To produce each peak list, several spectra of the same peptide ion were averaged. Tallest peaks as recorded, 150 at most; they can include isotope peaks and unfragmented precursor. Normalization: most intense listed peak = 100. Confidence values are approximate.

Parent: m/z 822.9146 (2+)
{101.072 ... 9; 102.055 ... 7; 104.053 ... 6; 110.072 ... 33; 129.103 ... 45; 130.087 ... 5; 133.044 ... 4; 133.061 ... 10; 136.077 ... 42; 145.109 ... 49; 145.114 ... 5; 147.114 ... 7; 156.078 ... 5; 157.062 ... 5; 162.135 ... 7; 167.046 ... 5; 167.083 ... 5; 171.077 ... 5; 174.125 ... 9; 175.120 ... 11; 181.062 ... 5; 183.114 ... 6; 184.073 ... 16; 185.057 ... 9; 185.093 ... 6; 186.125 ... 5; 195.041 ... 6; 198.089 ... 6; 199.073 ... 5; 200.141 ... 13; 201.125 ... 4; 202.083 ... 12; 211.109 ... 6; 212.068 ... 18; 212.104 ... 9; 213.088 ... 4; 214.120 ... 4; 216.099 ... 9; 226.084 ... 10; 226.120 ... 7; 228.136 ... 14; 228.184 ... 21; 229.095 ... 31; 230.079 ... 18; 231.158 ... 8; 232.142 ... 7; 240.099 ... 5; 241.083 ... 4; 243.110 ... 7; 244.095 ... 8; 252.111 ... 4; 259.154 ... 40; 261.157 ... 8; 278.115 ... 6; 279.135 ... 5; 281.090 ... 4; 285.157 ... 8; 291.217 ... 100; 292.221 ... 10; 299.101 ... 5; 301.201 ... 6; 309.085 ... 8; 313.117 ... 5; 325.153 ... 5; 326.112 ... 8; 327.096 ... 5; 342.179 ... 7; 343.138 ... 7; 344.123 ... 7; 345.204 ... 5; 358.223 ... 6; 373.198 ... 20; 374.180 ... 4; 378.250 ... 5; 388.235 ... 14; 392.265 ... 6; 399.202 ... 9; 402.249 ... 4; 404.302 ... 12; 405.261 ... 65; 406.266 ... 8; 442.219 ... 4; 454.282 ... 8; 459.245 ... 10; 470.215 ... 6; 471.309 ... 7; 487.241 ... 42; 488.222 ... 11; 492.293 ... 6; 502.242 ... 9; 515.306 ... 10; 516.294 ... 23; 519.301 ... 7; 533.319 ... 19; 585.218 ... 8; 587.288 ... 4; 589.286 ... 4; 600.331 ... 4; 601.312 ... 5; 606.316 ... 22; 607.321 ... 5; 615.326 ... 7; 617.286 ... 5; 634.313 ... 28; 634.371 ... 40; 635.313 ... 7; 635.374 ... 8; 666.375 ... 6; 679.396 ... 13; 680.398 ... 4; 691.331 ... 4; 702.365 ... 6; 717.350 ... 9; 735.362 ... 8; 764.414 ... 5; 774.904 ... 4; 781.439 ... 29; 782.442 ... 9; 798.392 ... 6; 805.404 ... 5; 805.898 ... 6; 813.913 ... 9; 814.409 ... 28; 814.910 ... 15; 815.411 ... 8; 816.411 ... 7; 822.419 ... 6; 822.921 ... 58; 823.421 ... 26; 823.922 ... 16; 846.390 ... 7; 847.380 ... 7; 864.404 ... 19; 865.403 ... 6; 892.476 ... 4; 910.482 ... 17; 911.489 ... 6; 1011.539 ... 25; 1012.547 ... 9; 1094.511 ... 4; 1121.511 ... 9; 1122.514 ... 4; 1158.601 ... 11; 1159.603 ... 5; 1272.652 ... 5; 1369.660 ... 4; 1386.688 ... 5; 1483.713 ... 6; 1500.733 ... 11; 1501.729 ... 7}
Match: [+144.1021]-NNNFTEFTQNK[+144.1021] 0.99
PTMs: an iTRAQ 4-plex tag on the N-terminus and an iTRAQ 4-plex tag on K11; Chemical formula: C66[13C]6H109N19[15N]2O23; Explained intensity: 55%; Order taken from the database: none
Peak labels:
m/z 101.072: imm(Q)
m/z 102.055: imm(E)
m/z 145.109: cleaved tag
m/z 229.095: internal NN
m/z 231.158: a(1)
m/z 243.110: internal QN
m/z 259.154: b(1)
m/z 291.217: y(1)
m/z 292.221: y(1) M+1
m/z 345.204: a(2)
m/z 373.198: b(2)
m/z 388.235: y(2)-NH3
m/z 405.261: y(2)
m/z 406.266: y(2) M+1
m/z 459.245: a(3)
m/z 470.215: b(3)-NH3
m/z 487.241: b(3)
m/z 515.306: y(3)-H2O
m/z 516.294: y(3)-NH3
m/z 533.319: y(3)
m/z 606.316: a(4)
m/z 607.321: a(4) M+1
m/z 617.286: b(4)-NH3
m/z 634.313: b(4)
m/z 634.371: y(4)
m/z 635.313: b(4) M+1
m/z 635.374: y(4) M+1
m/z 717.350: b(5)-H2O
m/z 735.362: b(5)
m/z 764.414: y(5)-NH3
m/z 781.439: y(5)
m/z 782.442: y(5) M+1
m/z 813.913: parent-H2O^2+
m/z 814.409: parent-NH3^2+
m/z 814.910: parent-NH3^2+ M+1
m/z 815.411: parent-NH3^2+ M+2
m/z 822.921: parent^2+
m/z 823.421: parent^2+ M+1
m/z 823.922: parent^2+ M+2
m/z 846.390: b(6)-H2O
m/z 847.380: b(6)-NH3
m/z 864.404: b(6)
m/z 865.403: b(6) M+1
m/z 892.476: y(6)-H2O
m/z 910.482: y(6)
m/z 911.489: y(6) M+1
m/z 1011.539: y(7)
m/z 1012.547: y(7) M+1
m/z 1094.511: b(8)-H2O
m/z 1158.601: y(8)
m/z 1159.603: y(8) M+1
m/z 1272.652: y(9)
m/z 1369.660: y(10)-NH3
m/z 1386.688: y(10)

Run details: The origin of the sample is Plasmodium falciparum. Acquired with HCD fragmentation.